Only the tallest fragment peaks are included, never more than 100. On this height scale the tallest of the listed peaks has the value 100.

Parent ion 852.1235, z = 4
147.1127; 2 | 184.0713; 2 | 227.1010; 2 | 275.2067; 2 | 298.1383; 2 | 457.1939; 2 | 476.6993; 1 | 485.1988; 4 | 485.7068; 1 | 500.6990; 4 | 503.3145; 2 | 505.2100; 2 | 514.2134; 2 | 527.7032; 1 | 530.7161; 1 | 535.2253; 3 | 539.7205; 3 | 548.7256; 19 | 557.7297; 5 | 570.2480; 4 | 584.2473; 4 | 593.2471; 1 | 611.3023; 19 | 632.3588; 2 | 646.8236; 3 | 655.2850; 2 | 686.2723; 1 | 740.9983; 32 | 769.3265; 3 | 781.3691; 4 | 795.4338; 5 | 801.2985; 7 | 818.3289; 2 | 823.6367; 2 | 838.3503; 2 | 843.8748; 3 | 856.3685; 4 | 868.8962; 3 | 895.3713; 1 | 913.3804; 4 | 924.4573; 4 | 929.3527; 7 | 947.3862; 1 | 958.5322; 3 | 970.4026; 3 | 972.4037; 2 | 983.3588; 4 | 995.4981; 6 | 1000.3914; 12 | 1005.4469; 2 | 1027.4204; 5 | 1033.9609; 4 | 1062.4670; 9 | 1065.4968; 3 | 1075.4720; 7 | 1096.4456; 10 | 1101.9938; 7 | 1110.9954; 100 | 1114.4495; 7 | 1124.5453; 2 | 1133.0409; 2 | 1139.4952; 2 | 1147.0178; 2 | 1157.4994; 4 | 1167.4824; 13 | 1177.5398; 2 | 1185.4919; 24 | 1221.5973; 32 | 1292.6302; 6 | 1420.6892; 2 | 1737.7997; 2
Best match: IGEHMSGGSGGGSAPGGGSEGGSDQAPEAEYEEVKK (prob. 99%)
Precursor error: -1.5 ppm
Share of listed intensity explained: 80%
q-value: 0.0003
Measured neutral mass: 3404.465 Da
Residues whose order the peaks leave open: I1-S6, G18-E20, G21-D24, E30-Y31, E33-V34
Labelled peaks: 147.1127 (y1), 275.2067 (y2), 503.3145 (y4), 632.3588 (y5), 924.4573 (y7), 995.4981 (y8), 1124.5453 (y9), 1221.5973 (y10), 611.3023 (y10^2), 1292.6302 (y11), 646.8236 (y11^2), 1420.6892 (y12), 868.8962 (y16^2), 1005.4469 (y19^2), 1033.9609 (y20^2), 1062.4670 (y21^2), 1110.9954 (y22^2), 740.9983 (y22^3), 655.2850 (b6), 769.3265 (b8), 856.3685 (b9), 913.3804 (b10), 457.1939 (b10^2), 970.4026 (b11), 485.7068 (b11^2), 1027.4204 (b12), 514.2134 (b12^2), 1114.4495 (b13), 557.7297 (b13^2), 1185.4919 (b14), 593.2471 (b14^2), 1101.9938 (y22-H2O^2), 838.3503 (b9-H2O), 895.3713 (b10-H2O), 476.6993 (b11-H2O^2), 505.2100 (b12-H2O^2), 1096.4456 (b13-H2O), 548.7256 (b13-H2O^2), 1167.4824 (b14-H2O), 584.2473 (b14-H2O^2), 1157.4994 (a14), 227.1010 (int. PE), 298.1383 (int. APE), 485.1988 (int. PGGGSE)

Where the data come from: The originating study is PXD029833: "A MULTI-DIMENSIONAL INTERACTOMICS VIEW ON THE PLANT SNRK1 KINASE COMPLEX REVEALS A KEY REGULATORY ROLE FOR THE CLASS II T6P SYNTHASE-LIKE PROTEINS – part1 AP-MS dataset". organism=Arabidopsis thaliana. The proteins underwent trypsin digestion.